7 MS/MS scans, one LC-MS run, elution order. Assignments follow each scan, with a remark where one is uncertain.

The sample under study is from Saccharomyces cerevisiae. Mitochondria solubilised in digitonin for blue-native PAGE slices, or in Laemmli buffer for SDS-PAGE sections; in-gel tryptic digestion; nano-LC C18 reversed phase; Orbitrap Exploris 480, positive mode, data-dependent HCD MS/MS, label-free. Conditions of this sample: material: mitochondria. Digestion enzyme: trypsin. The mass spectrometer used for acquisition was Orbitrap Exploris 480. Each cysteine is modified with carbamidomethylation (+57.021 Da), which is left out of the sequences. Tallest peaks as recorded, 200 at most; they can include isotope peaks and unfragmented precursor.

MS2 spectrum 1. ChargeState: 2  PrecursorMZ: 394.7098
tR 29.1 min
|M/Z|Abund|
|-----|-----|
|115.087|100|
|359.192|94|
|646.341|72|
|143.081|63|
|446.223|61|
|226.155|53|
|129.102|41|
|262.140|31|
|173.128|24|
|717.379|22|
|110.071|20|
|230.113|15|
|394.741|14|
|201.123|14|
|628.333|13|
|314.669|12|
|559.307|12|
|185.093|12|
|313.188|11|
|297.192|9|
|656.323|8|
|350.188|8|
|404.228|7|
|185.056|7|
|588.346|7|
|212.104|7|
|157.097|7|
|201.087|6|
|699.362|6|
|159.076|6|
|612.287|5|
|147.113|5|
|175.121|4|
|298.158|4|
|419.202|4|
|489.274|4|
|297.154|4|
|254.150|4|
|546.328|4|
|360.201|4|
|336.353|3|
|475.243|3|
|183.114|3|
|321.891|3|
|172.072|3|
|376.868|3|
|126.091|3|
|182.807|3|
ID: not identified

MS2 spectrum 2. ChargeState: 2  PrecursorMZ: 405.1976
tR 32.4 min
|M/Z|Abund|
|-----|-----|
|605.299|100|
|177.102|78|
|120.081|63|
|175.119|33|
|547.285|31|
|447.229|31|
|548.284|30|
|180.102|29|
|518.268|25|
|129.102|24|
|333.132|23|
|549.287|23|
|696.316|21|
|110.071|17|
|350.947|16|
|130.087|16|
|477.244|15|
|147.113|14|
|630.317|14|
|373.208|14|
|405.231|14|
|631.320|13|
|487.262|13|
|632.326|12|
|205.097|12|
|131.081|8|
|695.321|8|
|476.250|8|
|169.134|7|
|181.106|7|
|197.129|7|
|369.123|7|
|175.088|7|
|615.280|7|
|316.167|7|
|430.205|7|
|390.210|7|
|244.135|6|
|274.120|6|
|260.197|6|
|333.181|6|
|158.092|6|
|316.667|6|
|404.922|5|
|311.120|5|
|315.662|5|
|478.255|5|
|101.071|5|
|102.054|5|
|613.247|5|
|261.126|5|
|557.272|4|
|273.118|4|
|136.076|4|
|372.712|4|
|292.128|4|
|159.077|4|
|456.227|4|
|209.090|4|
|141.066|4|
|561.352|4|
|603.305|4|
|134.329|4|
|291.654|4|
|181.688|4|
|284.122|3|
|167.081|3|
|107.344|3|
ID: GFSANSAR
Confidence: 65%
Next best: none found
Identified fragments: imm. F = 120.081 | internal SA-CO = 131.081 | internal SA-H2O = 141.066 | y1-NH3 = 158.092 | internal SA = 159.077 | y1 = 175.119 | a2 = 177.102 | b2 = 205.097 | internal SAN = 273.118 | b3-H2O = 274.120 | b3 = 292.128 | y4-NH3 = 430.205 | y4 = 447.229 | y5 = 518.268 | y6 = 605.299

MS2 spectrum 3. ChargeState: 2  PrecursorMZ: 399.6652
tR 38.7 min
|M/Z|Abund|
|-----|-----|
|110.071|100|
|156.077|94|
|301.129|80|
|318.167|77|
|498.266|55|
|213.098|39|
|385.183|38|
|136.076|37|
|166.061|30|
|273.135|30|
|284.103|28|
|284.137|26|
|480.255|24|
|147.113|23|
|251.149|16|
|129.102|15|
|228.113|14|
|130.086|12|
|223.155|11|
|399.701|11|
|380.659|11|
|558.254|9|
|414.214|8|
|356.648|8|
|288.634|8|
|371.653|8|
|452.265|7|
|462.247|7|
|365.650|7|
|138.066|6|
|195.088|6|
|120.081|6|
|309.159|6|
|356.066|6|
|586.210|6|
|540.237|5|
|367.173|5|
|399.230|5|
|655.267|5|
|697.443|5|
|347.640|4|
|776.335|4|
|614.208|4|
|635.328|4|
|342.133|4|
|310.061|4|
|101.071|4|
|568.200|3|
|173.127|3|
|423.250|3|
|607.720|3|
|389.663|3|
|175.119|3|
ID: no reliable match

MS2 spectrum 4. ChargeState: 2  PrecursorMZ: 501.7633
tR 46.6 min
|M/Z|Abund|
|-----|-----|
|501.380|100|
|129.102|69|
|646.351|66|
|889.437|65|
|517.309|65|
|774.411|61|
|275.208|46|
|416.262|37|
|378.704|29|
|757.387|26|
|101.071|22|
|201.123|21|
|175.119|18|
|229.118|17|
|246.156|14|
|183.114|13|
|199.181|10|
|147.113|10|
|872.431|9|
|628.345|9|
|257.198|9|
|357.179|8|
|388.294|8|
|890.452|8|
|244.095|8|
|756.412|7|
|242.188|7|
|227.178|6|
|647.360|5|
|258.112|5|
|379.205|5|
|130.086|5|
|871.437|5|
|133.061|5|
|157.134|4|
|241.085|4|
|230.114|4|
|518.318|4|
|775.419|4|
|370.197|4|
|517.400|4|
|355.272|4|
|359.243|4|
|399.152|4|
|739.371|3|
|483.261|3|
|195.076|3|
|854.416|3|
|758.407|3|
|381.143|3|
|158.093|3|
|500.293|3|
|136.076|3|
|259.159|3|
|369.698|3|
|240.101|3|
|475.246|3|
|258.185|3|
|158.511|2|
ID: IDQQENKK
Confidence: 85%
Next best: none found
Mass error: -2.1 ppm
Bond coverage: 5 of 7
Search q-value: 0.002
Taxon: Saccharomyces cerevisiae
Identified fragments: imm. Q = 101.071 | y1-H2O = 129.102 | y1-NH3 = 130.086 | y1 = 147.113 | a2 = 201.123 | b2 = 229.118 | internal DQ = 244.095 | y2-H2O = 257.198 | y2-NH3 = 258.185 | y2 = 275.208 | b3 = 357.179 | y6-H2O^2+ = 378.704 | y6-H2O^2+ iso1 = 379.205 | y5-H2O = 628.345 | y5 = 646.351 | y5 iso1 = 647.360 | y6-NH3 = 757.387 | y6 = 774.411 | y6 iso1 = 775.419 | y7-H2O = 871.437 | y7 = 889.437

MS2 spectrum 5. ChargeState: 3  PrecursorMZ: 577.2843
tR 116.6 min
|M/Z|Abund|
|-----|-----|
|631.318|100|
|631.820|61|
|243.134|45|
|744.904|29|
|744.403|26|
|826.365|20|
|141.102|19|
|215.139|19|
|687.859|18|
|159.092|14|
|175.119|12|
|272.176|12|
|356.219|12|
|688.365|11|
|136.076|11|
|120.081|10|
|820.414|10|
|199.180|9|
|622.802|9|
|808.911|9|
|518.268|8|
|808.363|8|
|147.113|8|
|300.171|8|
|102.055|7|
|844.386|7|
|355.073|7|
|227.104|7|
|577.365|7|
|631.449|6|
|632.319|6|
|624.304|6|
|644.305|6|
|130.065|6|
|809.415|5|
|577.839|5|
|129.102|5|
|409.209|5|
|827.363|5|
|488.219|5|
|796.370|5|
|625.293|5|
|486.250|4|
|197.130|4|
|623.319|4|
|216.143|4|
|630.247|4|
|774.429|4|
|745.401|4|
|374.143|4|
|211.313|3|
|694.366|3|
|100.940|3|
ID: no reliable match

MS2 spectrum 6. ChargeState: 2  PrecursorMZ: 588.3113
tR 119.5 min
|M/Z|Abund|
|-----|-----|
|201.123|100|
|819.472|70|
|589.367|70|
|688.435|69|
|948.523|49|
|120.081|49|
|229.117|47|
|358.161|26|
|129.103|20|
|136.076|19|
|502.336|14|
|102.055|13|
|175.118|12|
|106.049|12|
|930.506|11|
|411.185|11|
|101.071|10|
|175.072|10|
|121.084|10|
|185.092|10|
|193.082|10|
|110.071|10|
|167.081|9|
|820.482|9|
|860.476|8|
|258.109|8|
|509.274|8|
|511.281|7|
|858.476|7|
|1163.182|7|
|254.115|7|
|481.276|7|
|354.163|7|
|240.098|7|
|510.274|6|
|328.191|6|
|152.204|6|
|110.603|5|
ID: no peptide assigned

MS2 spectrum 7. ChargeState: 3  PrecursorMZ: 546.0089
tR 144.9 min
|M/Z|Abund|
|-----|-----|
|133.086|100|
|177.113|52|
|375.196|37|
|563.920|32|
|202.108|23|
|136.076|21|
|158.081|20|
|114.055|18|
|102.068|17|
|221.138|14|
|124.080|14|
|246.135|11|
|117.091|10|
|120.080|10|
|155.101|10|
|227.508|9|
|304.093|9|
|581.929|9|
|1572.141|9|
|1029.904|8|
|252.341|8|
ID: unidentified